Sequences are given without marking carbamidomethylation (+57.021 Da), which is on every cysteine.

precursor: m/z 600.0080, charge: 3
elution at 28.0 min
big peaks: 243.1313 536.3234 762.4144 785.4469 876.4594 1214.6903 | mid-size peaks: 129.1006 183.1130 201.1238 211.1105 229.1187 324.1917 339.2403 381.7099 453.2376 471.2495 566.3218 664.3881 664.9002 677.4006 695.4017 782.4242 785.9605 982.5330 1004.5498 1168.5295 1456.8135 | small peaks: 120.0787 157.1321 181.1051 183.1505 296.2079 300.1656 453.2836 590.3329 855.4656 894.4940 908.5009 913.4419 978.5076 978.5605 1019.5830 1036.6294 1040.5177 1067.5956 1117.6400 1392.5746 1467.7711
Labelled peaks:
120.08: imm(F)
201.12: a2
211.11: b2-H2O
229.12: b2
324.19: b3-H2O
339.24: int(PLK)
381.71: y6^2+
453.24: b4-H2O
453.28: int(PLKN)
471.25: b4
536.32: y4
566.32: b5-H2O
664.39: y11^2+
762.41: y6
785.45: y13^2+
876.46: y7
1004.55: y8
1019.58: b9-NH3
1117.64: y9
1214.69: y10
1456.81: y12
Peptide call: EVIELPLKNPELFTR (confidence 99%)
PTMs: none; Mass error: -0.8 ppm; Bond coverage: 9 of 14; Observed mass: 1797.002 Da

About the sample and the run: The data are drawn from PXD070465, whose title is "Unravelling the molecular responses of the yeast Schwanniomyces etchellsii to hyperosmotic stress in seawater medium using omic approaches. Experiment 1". The sample: organism: Schwanniomyces etchellsii; strain: CECT 11406; material: yeast cells. Protease for the digest: trypsin. What were the spectra measured on? TripleTOF 6600+.